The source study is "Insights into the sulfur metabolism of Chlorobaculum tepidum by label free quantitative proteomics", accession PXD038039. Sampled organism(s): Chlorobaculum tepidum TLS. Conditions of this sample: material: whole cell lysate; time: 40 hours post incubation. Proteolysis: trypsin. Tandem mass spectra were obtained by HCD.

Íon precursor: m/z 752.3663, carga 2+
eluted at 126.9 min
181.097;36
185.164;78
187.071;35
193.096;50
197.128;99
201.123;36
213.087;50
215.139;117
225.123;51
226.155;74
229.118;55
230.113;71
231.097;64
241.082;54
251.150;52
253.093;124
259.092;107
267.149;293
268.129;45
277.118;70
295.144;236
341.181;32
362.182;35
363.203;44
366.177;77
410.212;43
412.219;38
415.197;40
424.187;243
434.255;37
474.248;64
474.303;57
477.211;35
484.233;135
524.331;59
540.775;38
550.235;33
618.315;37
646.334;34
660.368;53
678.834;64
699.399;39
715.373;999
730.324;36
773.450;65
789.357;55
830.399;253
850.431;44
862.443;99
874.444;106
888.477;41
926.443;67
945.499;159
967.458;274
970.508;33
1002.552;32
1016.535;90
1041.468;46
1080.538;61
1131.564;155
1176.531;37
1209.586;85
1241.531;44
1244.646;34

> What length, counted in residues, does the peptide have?
The peptide has 12 residues.

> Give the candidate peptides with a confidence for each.
FFEIHDPTQVDR
Confidence: almost certain

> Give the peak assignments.
- y5, 618.315
- y6, 715.373
- y7, 830.399
- y8, 967.458
- y8^2, 484.233
- y9, 1080.538
- y9^2, 540.775
- y10, 1209.586
- y11^2, 678.834
- b2, 295.144
- b3, 424.187
- b6, 789.357
- a2, 267.149
- DP internal, 213.087
- TQ internal, 230.113
- IH internal, 251.150
- HD internal, 253.093
- FE internal, 277.118
- IHD internal, 366.177